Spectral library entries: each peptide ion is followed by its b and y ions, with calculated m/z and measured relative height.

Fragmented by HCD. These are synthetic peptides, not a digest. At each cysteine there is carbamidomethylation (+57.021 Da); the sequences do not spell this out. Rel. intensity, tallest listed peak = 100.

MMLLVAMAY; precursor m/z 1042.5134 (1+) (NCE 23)
659.362|100% b6,861.440|72% b8,790.402|64% b7,588.325|40% b5,489.256|30% b4
376.172|15% b3,554.264|9% y5,667.348|4% y6,780.432|3% y7,455.196|3% y4
253.118|2% y2,263.088|2% b2,384.159|2% y3,182.081|1% y1

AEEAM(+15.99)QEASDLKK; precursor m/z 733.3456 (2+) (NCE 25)
633.306|100% y11 2+,201.087|53% b2,568.784|53% y10 2+,918.489|43% y8,661.388|37% y6
1065.525|35% y9,790.430|34% y7,388.292|31% y3,330.130|29% b3,1136.562|29% y10
147.113|29% y1,590.351|25% y5,697.827|24% y12 2+,401.167|22% b4,275.208|22% y2
533.266|18% y9 2+,548.202|17% b5,1078.399|16% b10,805.303|16% b7,1265.604|14% y11
876.340|13% b8,503.319|13% y4,1191.483|12% b11,676.261|11% b6,963.372|6% b9

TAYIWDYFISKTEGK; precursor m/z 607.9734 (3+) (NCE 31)
687.340|100% y11 2+,173.092|51% b2,825.414|45% y13 2+,743.882|43% y12 2+,336.155|39% b3
649.352|37% y6,909.504|26% y8,762.436|25% y7,1187.594|19% y10,204.134|18% y2
1072.567|17% y9,594.301|17% y10 2+,1373.674|14% y11,147.113|14% y1,434.225|13% y4
536.787|11% y9 2+,449.239|7% b4,562.320|6% y5,860.933|5% y14 2+,333.177|4% y3

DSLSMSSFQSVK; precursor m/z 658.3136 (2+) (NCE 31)
1000.477|100% y9,782.404|67% y7,913.445|51% y8,695.372|24% y6,203.066|20% b2
147.113|20% y1,333.213|15% y3,403.182|13% b4,461.272|13% y4,608.340|11% y5
1113.561|8% y10,316.150|5% b3,246.181|3% y2

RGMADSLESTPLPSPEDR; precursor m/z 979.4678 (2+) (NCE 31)
531.234|100% b5,175.119|79% y1,1427.701|36% y13,290.146|29% y2,860.393|23% b8
1258.610|22% b12,1098.543|17% y10,700.326|12% y6,910.463|11% y8,1048.473|6% b10
516.241|6% y4